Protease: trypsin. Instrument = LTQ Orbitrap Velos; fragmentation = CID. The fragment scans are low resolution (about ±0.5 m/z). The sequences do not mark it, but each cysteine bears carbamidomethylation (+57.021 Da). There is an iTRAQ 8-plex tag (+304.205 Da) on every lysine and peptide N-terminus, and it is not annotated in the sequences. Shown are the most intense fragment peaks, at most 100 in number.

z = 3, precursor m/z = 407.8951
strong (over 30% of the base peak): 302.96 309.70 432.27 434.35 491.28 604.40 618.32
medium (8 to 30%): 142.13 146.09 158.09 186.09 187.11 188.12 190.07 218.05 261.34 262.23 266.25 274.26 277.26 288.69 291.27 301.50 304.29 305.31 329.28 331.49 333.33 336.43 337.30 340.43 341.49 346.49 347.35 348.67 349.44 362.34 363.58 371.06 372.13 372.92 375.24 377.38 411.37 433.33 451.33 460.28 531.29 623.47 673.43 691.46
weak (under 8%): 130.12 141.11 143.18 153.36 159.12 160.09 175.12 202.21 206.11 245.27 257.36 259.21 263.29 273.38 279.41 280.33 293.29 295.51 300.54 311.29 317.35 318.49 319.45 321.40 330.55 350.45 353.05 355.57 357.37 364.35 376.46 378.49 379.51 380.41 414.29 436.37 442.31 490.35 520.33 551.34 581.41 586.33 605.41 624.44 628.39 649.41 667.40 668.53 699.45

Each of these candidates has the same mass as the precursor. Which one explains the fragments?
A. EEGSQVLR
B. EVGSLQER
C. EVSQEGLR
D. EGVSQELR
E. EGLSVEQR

E - EGLSVEQR.

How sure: 99%
Fragment matches: 158.09 (y1-NH3), 175.12 (y1), 266.25 (y4^2+), 309.70 (y5^2+), 346.49 (b4^2+), 432.27 (y3), 433.33 (y3 M+1), 434.35 (b1), 460.28 (b6^2+), 491.28 (b2), 531.29 (y4), 586.33 (b3-H2O), 604.40 (b3), 605.41 (b3 M+1), 618.32 (y5), 673.43 (b4-H2O), 691.46 (b4)